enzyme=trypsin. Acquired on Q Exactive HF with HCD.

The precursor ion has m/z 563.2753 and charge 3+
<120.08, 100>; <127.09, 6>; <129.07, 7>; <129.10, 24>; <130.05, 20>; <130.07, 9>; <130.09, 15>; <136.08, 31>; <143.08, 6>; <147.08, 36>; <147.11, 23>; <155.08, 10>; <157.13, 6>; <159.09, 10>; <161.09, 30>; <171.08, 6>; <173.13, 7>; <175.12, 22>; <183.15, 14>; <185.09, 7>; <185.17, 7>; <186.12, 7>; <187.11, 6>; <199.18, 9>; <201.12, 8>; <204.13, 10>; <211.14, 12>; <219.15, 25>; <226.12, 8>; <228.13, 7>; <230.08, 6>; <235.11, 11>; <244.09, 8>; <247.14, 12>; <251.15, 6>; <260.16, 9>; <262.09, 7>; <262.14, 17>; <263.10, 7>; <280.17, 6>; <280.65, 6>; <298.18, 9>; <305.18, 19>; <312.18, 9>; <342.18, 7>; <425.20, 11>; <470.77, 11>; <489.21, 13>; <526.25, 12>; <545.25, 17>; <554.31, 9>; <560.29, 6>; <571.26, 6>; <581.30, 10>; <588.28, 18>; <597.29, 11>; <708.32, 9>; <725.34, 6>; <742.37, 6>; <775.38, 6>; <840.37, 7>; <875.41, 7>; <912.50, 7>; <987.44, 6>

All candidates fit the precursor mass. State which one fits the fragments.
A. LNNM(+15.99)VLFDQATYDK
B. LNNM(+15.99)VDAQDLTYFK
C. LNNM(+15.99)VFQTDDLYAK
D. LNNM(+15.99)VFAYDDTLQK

Option A.

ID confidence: 99%
Marked peaks: 147.11: y_1, 262.14: y_2, 425.20: y_3, 526.25: y_4, 597.29: y_5, 725.34: y_6, 840.37: y_7, 987.44: y_8, 228.13: b_2, 342.18: b_3, 489.21: b_4, 588.28: b_5, 129.10: y_1-H2O, 130.09: y_1-NH3, 708.32: y_6-NH3, 571.26: b_5-NH3, 560.29: a_5, 120.08: immonium F, 136.08: immonium Y